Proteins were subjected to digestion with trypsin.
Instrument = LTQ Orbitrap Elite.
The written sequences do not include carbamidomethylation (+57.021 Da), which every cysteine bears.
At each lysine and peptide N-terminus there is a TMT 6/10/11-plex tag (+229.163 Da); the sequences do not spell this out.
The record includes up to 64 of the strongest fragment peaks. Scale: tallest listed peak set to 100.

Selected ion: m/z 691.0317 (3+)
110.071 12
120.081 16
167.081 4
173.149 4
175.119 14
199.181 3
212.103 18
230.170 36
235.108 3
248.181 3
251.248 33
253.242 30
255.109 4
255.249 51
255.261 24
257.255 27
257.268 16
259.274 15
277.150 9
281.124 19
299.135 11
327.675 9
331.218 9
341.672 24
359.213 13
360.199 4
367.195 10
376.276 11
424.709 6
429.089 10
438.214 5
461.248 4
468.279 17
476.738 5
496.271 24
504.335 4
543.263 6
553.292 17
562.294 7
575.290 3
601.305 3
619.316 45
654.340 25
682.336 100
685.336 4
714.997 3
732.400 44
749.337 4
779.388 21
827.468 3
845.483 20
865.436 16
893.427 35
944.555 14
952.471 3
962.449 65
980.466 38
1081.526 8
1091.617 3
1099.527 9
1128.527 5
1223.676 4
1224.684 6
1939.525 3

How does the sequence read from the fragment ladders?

Charge 3+ and m/z 691.0317 put the neutral mass of the precursor at 2070.073 Da.

The y ions, taken from the C-terminus, build up from water plus a proton (19.018):
y1 175.119: +156.101 = R
y3 360.199: +185.080 = a gap that may be A + N, or G + Q (this step gives no order)
y4 461.248: +101.049 = T
y5 562.294: +101.046 = T
y6 619.316: +57.022 = G
y7 732.400: +113.084 = L/I
y8 845.483: +113.083 = L/I
y9 944.555: +99.072 = V
y10 1091.617: +147.062 = F
Last y ion to whole peptide (MH+): 979.46 = a gap (residues unknown)

The b series is read from the N-terminus and starts from a proton (1.007):
b1 359.213: +358.206 = E with the terminal +229.16
b2 496.271: +137.058 = H
b3 553.292: +57.021 = G
b4 682.336: +129.044 = E
b5 779.388: +97.052 = P
b6 893.427: +114.039 = N
b7 980.466: +87.039 = S

Result: EHGEPNSFVLLGTT{185.080}R, incomplete where a mass is shown. Leu and Ile weigh the same, so both are written L.

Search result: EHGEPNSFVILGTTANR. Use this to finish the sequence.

- AN: calculated 185.080, observed 185.080
Total: 2070.070 Da calculated, 2070.073 Da from the precursor.

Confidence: firm
Peaks accounted for: Imm-H = 110.071; Imm-F = 120.081; y1+ = 175.119; int(PN) = 212.103; intact tag = 230.170; int(SF) = 235.108; b3++ = 277.150; int(PNS-H2O) = 281.124; int(PNS) = 299.135; a1+ = 331.218; b4++ = 341.672; b1+ = 359.213; y3+ = 360.199; b6-H2O++ = 438.214; y4+ = 461.248; a2+ = 468.279; b2+ = 496.271; b3+ = 553.292; y5+ = 562.294; y6-H2O+ = 601.305; y6+ = 619.316; a4+ = 654.340; b4+ = 682.336; y7+ = 732.400; b5+ = 779.388; y8-H2O+ = 827.468; y8+ = 845.483; a6+ = 865.436; b6+ = 893.427; y9+ = 944.555; a7+ = 952.471; b7-H2O+ = 962.449; b7+ = 980.466; y10+ = 1091.617